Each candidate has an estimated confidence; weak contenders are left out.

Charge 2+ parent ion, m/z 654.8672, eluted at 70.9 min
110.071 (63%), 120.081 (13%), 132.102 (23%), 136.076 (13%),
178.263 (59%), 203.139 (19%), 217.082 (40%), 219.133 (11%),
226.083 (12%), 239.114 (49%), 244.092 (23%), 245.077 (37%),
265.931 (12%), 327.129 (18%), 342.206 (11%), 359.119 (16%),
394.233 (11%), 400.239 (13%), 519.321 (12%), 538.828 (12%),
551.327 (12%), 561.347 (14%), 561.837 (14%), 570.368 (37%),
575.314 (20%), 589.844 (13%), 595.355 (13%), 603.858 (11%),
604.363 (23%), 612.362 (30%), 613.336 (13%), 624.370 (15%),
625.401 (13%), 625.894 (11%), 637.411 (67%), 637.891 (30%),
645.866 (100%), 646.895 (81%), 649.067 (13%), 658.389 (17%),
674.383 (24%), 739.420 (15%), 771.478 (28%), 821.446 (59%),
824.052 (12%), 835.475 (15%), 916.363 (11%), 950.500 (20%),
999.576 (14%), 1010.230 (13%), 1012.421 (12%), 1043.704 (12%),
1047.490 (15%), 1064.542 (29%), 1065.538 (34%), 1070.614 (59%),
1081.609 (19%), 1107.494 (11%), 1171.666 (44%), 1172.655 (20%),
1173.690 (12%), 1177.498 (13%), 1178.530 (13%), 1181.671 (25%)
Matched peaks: 645.866 is prec-H2O 2+ | 110.071 is imm. H | 1070.614 is y10 | 239.114 is b2 | 1171.666 is y11 | 771.478 is y7 | 658.389 is y6 | 835.475 is b8 | 999.576 is y9
Shortlist:
1. HTAEVLLAEIGR: 99%
Modified residues: none; Elemental formula: C57H97N17O18; Precursor error: +0.1 ppm; Explained intensity: 25%; Bonds covered: 6 of 11; Observed mass: 1307.720 Da; Order not fixed by the main ion series: E4-V5, L7-A8, E9-R12

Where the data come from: The sample is from Homo sapiens. The sample: clinical group: acute myeloid leukemia; extract: HLA-bound peptides (immunoprecipitation). Digestion: none; peptides measured without protease treatment. MS2 fragmentation method: HCD.